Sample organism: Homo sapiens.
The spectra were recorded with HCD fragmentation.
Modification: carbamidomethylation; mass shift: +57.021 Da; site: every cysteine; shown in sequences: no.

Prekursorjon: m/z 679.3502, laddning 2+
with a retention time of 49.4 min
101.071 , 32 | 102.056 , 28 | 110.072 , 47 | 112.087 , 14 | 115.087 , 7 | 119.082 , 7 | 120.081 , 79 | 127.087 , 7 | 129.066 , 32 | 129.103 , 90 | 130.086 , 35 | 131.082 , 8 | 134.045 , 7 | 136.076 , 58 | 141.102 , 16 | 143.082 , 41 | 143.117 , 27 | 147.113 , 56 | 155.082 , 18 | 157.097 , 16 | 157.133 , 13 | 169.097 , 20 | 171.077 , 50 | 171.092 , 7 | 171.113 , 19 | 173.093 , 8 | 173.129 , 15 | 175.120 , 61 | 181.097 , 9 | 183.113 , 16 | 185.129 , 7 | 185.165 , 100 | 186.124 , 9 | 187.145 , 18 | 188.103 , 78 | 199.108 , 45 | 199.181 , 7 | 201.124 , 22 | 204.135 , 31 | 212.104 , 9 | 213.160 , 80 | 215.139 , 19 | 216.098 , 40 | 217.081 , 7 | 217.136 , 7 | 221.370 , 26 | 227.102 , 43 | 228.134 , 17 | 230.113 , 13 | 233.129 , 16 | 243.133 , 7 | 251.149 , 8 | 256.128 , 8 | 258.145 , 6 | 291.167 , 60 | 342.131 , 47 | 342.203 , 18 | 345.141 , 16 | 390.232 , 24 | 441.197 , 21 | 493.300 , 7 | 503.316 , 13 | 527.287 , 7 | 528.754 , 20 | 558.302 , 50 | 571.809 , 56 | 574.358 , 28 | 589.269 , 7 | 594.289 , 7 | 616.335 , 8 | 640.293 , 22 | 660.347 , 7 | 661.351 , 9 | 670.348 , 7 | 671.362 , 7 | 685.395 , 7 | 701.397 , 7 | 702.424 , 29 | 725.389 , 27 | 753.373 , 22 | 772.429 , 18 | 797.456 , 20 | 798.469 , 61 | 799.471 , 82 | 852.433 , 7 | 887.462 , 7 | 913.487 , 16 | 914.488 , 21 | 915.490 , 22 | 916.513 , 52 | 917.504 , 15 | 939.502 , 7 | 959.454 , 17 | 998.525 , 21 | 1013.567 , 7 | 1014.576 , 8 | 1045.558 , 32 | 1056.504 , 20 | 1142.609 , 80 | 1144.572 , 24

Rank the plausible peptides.
NTPEDVQALVSGK
Est. probability: 99%

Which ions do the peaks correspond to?
129.103  y1-H2O
1142.609  y11
188.103  a2
291.167  y3
571.809  y11(2+)
147.113  y1
916.513  y9
342.131  int. PED
216.098  b2
130.086  y1-NH3
101.071  Q immonium
1045.558  y10
204.135  y2
102.056  E immonium
574.358  y6
390.232  y4
640.293  int. PEDVQA
441.197  int. PEDV
503.316  y5
186.124  y2-H2O
685.395  y7-NH3
670.348  prec-H2O(2+)

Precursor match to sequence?
The theoretical m/z is 679.3515, which gives an error of -2.0 ppm.

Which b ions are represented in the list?
b2.

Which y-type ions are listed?
y1, y2, y3, y4, y5, y6, y9, y10 and y11.

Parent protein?
26S proteasome non-ATPase regulatory subunit 11 (PSMD11, O00231), residues 262 to 274.